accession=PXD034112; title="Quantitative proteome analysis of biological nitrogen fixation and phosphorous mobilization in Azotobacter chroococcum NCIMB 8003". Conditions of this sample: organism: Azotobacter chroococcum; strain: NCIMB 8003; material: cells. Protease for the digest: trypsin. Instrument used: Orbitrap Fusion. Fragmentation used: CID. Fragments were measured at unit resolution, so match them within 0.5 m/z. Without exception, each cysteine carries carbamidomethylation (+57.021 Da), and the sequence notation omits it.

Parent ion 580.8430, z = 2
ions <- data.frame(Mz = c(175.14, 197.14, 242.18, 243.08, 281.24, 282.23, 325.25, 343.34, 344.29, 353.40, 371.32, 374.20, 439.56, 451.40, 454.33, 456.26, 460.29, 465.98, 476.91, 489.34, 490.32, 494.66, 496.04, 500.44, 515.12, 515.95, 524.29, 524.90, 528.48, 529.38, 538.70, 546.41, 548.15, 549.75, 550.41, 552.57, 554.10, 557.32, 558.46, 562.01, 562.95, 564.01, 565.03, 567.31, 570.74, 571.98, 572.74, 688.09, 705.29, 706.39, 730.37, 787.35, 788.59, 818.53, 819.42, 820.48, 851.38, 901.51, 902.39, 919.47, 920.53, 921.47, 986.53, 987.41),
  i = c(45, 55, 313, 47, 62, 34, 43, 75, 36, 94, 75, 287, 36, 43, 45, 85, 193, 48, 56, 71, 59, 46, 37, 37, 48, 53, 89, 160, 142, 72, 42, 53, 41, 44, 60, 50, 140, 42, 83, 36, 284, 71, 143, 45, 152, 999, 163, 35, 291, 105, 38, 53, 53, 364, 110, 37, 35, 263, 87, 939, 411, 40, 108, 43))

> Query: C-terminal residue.
R = arginine.

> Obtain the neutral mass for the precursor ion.
Evaluating 2 × (m/z − 1.00728) gives 1159.671 Da.

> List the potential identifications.
LKTLESDAKR - 99%

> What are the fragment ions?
{"y1": 175.14, "b2": 242.18, "b3-18": 325.25, "b3": 343.34, "y6(2+)": 353.40, "y3": 374.20, "b4": 456.26, "y8(2+)": 460.29, "y4": 489.34, "y9(2+)": 524.29, "a5": 557.32, "b5-18": 567.31, "p-18(2+)": 571.98, "y6": 705.29, "y6+i": 706.39, "b7": 787.35, "y7": 818.53, "y7+i": 819.42, "y8-18": 901.51, "y8-18+i": 902.39, "y8": 919.47, "y8+i": 920.53, "b9": 986.53, "b9+i": 987.41}

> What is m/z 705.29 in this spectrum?
The peak at m/z 705.29 belongs to y6, i.e. the last 6 residues (ESDAKR), charge 1+.